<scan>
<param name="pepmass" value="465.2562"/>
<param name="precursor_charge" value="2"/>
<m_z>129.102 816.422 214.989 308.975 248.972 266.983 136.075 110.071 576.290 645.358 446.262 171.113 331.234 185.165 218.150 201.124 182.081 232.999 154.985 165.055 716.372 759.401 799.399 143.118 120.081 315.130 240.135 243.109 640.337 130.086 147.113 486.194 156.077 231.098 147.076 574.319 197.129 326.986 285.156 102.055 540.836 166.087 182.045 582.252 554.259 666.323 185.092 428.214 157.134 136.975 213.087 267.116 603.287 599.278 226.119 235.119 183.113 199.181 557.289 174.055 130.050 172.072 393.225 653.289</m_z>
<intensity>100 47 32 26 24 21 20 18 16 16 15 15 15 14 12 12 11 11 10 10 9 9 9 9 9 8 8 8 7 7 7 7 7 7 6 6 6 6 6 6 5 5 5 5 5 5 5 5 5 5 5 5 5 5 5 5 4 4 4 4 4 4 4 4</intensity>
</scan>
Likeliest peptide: IGNAQDLAK (confidence 99%)
Modified residues: none
Calculated mass: 928.4978 Da
Share of listed intensity explained: 45%
Bond coverage: 8 of 8
Order not fixed by the main ion series: none
Peak annotations: 129.102 y1-H2O, 130.086 y1-NH3, 143.118 a2, 147.113 y1, 171.113 b2, 201.124 y2-NH3, 218.150 y2, 243.109 int(GNA), 285.156 b3, 315.130 int(AQD), 331.234 y3, 428.214 int(AQDL), 446.262 y4, 557.289 y5-NH3, 574.319 y5, 582.252 b6-NH3, 599.278 b6, 645.358 y6, 759.401 y7, 799.399 y8-NH3, 816.422 y8

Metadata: Biological source: Caenorhabditis elegans. Meiotic nuclei isolated from young adults; anti-HA immunoprecipitation of SYP-4::HA, SDS-PAGE, in-gel trypsin or chymotrypsin digestion; nanoLC C18 (HSS T3) coupled to Orbitrap Fusion Lumos, positive mode, data-dependent MS/MS; Mascot search with phospho (STY). The proteins underwent chymotrypsin digestion.